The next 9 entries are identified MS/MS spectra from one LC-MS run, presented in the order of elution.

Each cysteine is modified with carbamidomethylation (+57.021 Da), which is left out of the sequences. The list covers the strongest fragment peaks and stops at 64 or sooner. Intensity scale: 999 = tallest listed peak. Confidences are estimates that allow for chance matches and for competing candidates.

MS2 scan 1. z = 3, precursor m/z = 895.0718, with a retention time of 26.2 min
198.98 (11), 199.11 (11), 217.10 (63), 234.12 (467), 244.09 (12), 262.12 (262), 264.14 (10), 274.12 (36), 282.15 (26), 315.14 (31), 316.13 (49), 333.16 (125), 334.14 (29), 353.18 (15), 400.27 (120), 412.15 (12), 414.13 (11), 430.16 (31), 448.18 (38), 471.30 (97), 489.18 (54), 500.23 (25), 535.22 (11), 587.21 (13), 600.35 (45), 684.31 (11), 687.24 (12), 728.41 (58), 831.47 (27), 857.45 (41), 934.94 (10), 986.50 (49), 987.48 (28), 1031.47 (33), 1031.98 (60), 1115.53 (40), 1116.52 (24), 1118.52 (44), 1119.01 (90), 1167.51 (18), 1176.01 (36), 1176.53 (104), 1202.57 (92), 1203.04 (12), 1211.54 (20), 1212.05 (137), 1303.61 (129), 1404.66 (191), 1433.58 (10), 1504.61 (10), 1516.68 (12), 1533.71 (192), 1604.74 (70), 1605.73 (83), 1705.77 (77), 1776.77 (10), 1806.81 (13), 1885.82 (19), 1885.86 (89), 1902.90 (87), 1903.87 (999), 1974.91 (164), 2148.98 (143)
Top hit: NFADSSSAPTTAETTSEEEQEAPRK
Match confidence: 99%
Calculated monoisotopic mass: 2682.1893 Da; Precursor error: +1.6 ppm; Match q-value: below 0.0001
Peaks accounted for: 199.11 is int. PT, 234.12 is a2, 262.12 is b2, 315.14 is b3-H2O, 316.13 is b3-NH3, 333.16 is b3, 400.27 is y3, 448.18 is b4, 471.30 is y4, 500.23 is int. PTTAE, 535.22 is b5, 600.35 is y5, 728.41 is y6, 857.45 is y7, 986.50 is y8, 1031.47 is y19 2+, 1031.98 is y19 2+ M+1, 1115.53 is y9, 1118.52 is y21 2+, 1167.51 is y22-NH3 2+, 1176.01 is y22 2+, 1202.57 is y10, 1203.04 is y23-NH3 2+, 1211.54 is y23 2+, 1303.61 is y11, 1404.66 is y12, 1516.68 is y13-NH3, 1533.71 is y13, 1604.74 is y14, 1605.73 is y14 M+1, 1705.77 is y15, 1806.81 is y16, 1885.86 is y17-H2O, 1903.87 is y17, 1974.91 is y18, 2148.98 is y20

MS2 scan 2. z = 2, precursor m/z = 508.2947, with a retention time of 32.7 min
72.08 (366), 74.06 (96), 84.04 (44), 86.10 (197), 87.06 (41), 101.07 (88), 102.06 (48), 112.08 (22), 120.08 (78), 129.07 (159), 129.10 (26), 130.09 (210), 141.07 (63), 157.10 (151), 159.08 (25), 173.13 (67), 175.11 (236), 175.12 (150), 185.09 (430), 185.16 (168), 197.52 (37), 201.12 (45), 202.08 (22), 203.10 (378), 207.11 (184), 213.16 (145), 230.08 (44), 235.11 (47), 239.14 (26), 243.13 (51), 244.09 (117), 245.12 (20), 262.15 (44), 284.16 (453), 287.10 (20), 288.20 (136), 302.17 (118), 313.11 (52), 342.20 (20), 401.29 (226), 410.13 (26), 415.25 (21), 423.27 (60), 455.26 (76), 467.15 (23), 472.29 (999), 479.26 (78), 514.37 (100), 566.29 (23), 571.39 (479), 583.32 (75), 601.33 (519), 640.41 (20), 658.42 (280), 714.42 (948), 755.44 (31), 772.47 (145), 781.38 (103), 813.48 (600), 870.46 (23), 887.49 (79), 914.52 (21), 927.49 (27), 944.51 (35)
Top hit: TTVLEPISR
Match confidence: 99%
Calculated monoisotopic mass: 1014.5710 Da; Precursor error: +3.8 ppm; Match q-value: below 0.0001
Peaks accounted for: 72.08 is Imm-V, 74.06 is a1, 84.04 is Imm-E-H2O, 86.10 is Imm-L/I, 102.06 is Imm-E, 173.13 is int. TV-CO, 175.11 is a2, 175.12 is y1, 185.09 is b2-H2O, 185.16 is int. VL-CO, 201.12 is int. TV, 203.10 is b2, 213.16 is int. VL, 243.13 is int. LE, 245.12 is y2-NH3, 262.15 is y2, 284.16 is b3-H2O, 302.17 is b3, 342.20 is int. VLE, 415.25 is b4, 455.26 is y4-NH3, 472.29 is y4, 583.32 is y5-H2O, 601.33 is y5, 714.42 is y6, 813.48 is y7, 914.52 is y8
Likely co-fragmented peptide: AGDNSGLLLR (2+), giving 129.07 is b2, 244.09 is b3, 288.20 is y2, 401.29 is y3, 514.37 is y4, 571.39 is y5, 658.42 is y6, 772.47 is y7, 944.51 is y9

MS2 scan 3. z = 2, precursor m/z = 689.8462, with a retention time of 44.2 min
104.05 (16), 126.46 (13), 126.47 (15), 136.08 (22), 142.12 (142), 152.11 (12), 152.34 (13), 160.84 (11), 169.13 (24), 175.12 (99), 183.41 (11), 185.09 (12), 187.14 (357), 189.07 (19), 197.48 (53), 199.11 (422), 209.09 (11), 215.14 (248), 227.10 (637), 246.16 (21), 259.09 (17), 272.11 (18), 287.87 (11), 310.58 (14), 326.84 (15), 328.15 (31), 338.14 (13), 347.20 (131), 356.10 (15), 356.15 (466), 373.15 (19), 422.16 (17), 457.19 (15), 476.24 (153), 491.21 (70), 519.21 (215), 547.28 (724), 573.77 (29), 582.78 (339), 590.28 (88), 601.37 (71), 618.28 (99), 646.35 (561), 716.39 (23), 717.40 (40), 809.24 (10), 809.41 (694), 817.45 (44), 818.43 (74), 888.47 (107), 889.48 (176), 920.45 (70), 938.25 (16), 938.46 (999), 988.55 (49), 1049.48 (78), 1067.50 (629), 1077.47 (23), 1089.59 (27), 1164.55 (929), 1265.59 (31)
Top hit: ITPEEYVAETAR
Match confidence: 99%
Calculated monoisotopic mass: 1377.6776 Da; Precursor error: +0.2 ppm; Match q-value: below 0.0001
Peaks accounted for: 136.08 is Imm-Y, 175.12 is y1, 187.14 is a2, 199.11 is int. TP, 209.09 is int. PE-H2O, 215.14 is b2, 227.10 is int. PE, 246.16 is y2, 259.09 is int. EE, 328.15 is int. TPE, 338.14 is int. PEE-H2O, 347.20 is y3, 356.15 is int. PEE, 422.16 is int. EEY, 457.19 is int. TPEE, 476.24 is y4, 519.21 is int. PEEY, 547.28 is y5, 573.77 is y10-H2O 2+, 582.78 is y10 2+, 618.28 is int. PEEYV, 646.35 is y6, 809.41 is y7, 920.45 is y8-H2O, 938.46 is y8, 1049.48 is y9-H2O, 1067.50 is y9, 1164.55 is y10, 1265.59 is y11

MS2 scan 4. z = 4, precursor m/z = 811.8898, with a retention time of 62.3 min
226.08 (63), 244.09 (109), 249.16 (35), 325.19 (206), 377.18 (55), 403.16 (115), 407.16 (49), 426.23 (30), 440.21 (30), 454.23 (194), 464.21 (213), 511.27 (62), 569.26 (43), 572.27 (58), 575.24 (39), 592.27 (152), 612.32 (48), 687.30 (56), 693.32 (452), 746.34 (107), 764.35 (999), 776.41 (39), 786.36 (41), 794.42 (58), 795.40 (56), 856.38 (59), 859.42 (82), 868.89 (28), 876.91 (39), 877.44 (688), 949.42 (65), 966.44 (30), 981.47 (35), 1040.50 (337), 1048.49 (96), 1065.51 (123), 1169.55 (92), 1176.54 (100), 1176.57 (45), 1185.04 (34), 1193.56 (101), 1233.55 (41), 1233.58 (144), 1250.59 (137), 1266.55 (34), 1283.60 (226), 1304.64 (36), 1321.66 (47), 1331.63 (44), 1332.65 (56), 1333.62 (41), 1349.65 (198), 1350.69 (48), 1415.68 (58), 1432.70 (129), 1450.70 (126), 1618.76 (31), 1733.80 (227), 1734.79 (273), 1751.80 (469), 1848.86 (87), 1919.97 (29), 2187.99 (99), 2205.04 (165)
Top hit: QIAEHSHYVQGVTWDPLNEYIATQSSDR
Match confidence: 99%
Calculated monoisotopic mass: 3243.5221 Da; Precursor error: +2.5 ppm; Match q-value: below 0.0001
Peaks accounted for: 226.08 is int. NE-H2O, 244.09 is int. NE, 325.19 is int. PLN, 377.18 is y3, 403.16 is int. TWD, 407.16 is int. NEY, 440.21 is int. DPLN, 454.23 is int. PLNE, 464.21 is y4, 575.24 is y5-NH3, 592.27 is y5, 693.32 is y6, 746.34 is y7-H2O, 764.35 is y7, 786.36 is b7-NH3, 859.42 is y8-H2O, 877.44 is y8, 949.42 is b8-NH3, 966.44 is b8, 981.47 is b17 2+, 1040.50 is y9, 1048.49 is b9-NH3, 1065.51 is b9, 1169.55 is y10, 1176.54 is b10-NH3, 1193.56 is b10, 1233.58 is b11-NH3, 1250.59 is b11, 1266.55 is y11-NH3, 1283.60 is y11, 1321.66 is a12, 1331.63 is b12-H2O, 1332.65 is b12-NH3, 1333.62 is y23 2+, 1349.65 is b12, 1432.70 is b13-H2O, 1450.70 is b13, 1618.76 is b14-H2O, 1733.80 is b15-H2O, 1734.79 is b15-NH3, 1751.80 is b15, 1848.86 is b16, 2187.99 is b19-NH3, 2205.04 is b19

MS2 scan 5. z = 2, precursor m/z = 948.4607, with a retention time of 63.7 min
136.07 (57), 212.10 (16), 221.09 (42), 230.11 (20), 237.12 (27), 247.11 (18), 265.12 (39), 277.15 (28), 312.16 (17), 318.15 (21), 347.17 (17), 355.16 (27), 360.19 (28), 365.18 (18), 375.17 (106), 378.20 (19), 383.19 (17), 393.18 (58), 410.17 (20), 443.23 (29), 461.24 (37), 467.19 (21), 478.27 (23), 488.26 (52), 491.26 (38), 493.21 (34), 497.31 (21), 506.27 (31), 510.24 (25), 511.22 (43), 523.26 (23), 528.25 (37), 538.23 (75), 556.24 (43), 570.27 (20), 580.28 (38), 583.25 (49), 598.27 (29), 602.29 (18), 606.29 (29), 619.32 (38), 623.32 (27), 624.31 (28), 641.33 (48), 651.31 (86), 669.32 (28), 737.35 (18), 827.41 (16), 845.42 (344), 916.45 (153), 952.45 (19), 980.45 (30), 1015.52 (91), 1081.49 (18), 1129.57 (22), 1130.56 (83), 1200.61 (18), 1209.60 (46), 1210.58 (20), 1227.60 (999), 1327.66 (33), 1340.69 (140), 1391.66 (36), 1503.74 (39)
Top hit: YGATYLPDVAPEQGWTK
Match confidence: 99%
Calculated monoisotopic mass: 1894.9101 Da; Precursor error: -1.7 ppm; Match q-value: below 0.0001
Peaks accounted for: 136.07 is Imm-Y, 212.10 is int. GAT-H2O, 221.09 is b2, 230.11 is int. GAT, 237.12 is int. TY-CO, 247.11 is int. TY-H2O, 265.12 is int. TY, 277.15 is int. YL, 312.16 is int. PDV, 355.16 is int. PEQ, 360.19 is int. TYL-H2O, 365.18 is a4, 375.17 is b4-H2O, 378.20 is int. TYL, 383.19 is int. PDVA, 393.18 is b4, 491.26 is y4, 528.25 is a5, 538.23 is b5-H2O, 556.24 is b5, 602.29 is y5-NH3, 619.32 is y5, 641.33 is a6, 651.31 is b6-H2O, 669.32 is b6, 827.41 is y7-H2O, 845.42 is y7, 916.45 is y8, 1015.52 is y9, 1130.56 is y10, 1209.60 is y11-H2O, 1210.58 is y11-NH3, 1227.60 is y11, 1340.69 is y12, 1503.74 is y13

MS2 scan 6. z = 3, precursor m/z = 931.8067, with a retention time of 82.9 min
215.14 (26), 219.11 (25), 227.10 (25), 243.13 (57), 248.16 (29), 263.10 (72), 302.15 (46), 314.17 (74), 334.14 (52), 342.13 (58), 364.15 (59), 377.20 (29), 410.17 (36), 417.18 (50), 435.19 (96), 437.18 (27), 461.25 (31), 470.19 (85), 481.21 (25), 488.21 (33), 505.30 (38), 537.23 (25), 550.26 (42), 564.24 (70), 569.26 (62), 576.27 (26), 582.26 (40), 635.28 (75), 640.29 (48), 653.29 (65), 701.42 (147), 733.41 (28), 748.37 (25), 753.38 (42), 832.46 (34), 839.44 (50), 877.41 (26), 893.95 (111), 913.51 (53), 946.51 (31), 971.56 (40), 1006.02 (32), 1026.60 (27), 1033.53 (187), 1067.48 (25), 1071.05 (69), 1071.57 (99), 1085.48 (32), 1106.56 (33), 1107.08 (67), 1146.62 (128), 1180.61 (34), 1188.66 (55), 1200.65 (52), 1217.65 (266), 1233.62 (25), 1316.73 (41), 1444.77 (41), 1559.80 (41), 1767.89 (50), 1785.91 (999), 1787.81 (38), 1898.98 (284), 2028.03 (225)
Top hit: ATFDFAIEIPEDQVALSNMPVKETK
Match confidence: 98%
Calculated monoisotopic mass: 2792.3942 Da; Precursor error: +1.4 ppm; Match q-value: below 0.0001
Peaks accounted for: 215.14 is int. IE-CO, 219.11 is int. FA, 227.10 is int. PE, 243.13 is int. IE, 248.16 is y2, 263.10 is int. FD, 302.15 is b3-H2O, 314.17 is int. AIE, 334.14 is int. DFA, 342.13 is int. PED, 364.15 is int. TFD, 377.20 is y3, 410.17 is int. FDF, 417.18 is b4-H2O, 435.19 is b4, 470.19 is int. PEDQ, 481.21 is int. FDFA, 505.30 is y4, 564.24 is b5-H2O, 569.26 is int. PEDQV, 582.26 is b5, 635.28 is b6-H2O, 640.29 is int. PEDQVA, 653.29 is b6, 701.42 is y6, 748.37 is b7-H2O, 832.46 is y7, 877.41 is b8-H2O, 946.51 is y8, 1006.02 is y18-NH3 2+, 1033.53 is y9, 1071.05 is y19 2+, 1106.56 is y20 2+, 1146.62 is y10, 1217.65 is y11, 1316.73 is y12, 1444.77 is y13, 1559.80 is y14, 1767.89 is y16-H2O, 1785.91 is y16, 1898.98 is y17, 2028.03 is y18

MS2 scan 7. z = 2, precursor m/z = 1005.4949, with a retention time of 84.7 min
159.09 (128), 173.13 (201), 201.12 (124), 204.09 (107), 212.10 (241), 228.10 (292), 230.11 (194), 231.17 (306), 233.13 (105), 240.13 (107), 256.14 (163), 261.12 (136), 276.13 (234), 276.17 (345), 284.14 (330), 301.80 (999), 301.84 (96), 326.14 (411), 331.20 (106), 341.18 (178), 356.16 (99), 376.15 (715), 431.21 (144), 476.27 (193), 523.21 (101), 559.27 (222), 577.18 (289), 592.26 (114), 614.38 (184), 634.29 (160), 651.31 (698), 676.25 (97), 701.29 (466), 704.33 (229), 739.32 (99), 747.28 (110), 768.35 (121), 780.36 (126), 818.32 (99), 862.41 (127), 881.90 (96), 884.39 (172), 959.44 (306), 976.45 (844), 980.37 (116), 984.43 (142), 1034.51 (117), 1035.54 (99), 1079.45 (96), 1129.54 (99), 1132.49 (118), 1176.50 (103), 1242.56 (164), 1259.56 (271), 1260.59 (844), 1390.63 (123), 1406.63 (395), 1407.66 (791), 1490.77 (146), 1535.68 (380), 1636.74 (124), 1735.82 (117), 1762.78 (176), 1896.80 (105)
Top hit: KFPYDPNNPWFQTGSIV
Match confidence: 99%
Calculated monoisotopic mass: 2008.9683 Da; Precursor error: +3.4 ppm; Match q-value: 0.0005
Peaks accounted for: 159.09 is Imm-W, 231.17 is y2, 276.17 is b2, 326.14 is int. PNN, 376.15 is int. PYD, 431.21 is int. PWF, 476.27 is y5, 523.21 is int. FPYD, 559.27 is int. PWFQ, 634.29 is b5-NH3, 651.31 is b5, 701.29 is int. PYDPNN, 862.41 is b7, 881.90 is b15-NH3 2+, 976.45 is b8, 1242.56 is b10-NH3, 1406.63 is b11, 1762.78 is b15-NH3

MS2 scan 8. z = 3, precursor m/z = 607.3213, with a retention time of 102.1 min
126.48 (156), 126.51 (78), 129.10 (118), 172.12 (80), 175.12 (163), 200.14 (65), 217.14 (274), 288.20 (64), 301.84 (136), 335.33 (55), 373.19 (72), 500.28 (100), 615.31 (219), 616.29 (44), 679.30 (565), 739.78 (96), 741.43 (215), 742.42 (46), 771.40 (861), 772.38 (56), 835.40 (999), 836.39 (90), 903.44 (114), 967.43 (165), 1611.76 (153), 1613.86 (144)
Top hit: MIQVLGVLMGVDM[+15.9949]ELR
Match confidence: 90%
Calculated monoisotopic mass: 1818.9406 Da; Precursor error: +0.8 ppm; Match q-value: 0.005
Peaks accounted for: 175.12 is y1, 217.14 is a2, 288.20 is y2, 373.19 is b3, 500.28 is y4-CH4SO, 615.31 is y5-CH4SO, 679.30 is y5, 741.43 is b7, 771.40 is y7-CH4SO, 835.40 is y7

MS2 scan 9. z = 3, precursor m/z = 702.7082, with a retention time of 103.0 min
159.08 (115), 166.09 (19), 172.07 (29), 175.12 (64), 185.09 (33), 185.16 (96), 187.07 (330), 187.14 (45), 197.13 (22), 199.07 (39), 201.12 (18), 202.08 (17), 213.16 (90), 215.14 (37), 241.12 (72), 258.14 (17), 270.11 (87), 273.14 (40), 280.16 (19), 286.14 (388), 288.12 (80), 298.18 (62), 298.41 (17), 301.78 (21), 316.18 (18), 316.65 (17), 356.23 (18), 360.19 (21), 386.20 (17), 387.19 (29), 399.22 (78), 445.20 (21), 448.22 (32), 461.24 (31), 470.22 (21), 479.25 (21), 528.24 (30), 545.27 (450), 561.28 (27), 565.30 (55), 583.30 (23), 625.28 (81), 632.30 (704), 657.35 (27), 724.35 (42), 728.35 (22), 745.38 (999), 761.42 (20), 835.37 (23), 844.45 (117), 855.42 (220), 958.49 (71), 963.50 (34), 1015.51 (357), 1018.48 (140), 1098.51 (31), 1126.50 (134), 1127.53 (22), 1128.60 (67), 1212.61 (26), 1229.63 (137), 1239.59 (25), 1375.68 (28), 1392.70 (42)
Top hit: DAVITTLYTLGNVLSPSGER
Match confidence: 99%
Calculated monoisotopic mass: 2105.1004 Da; Precursor error: +1.1 ppm; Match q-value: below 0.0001
Peaks accounted for: 159.08 is a2, 172.07 is int. GN, 175.12 is y1, 185.09 is int. SP, 185.16 is int. VI-CO, 187.07 is b2, 187.14 is int. IT-CO, 197.13 is int. IT-H2O, 201.12 is int. LS, 213.16 is int. VI, 215.14 is int. IT, 258.14 is a3, 273.14 is y5 2+, 280.16 is int. LSP-H2O, 286.14 is b3, 298.18 is int. LSP, 316.18 is int. ITT, 316.65 is y6 2+, 399.22 is b4, 448.22 is y4, 479.25 is int. TTLY, 528.24 is y5-NH3, 545.27 is y5, 583.30 is b6-H2O, 632.30 is y6, 728.35 is y7-NH3, 745.38 is y7, 844.45 is y8, 958.49 is y9, 1015.51 is y10, 1128.60 is y11, 1212.61 is y12-NH3, 1375.68 is y13-NH3, 1392.70 is y13

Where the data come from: Sample: Sordaria macrospora. Recorded for this sample: strain: R19027 (wild type); genotype: wild type; genome: PRJNA391581; material: mycelium; time: 7 days; medium: BMM liquid medium; method: trypsin digestion, pH 8. Cleaved with trypsin.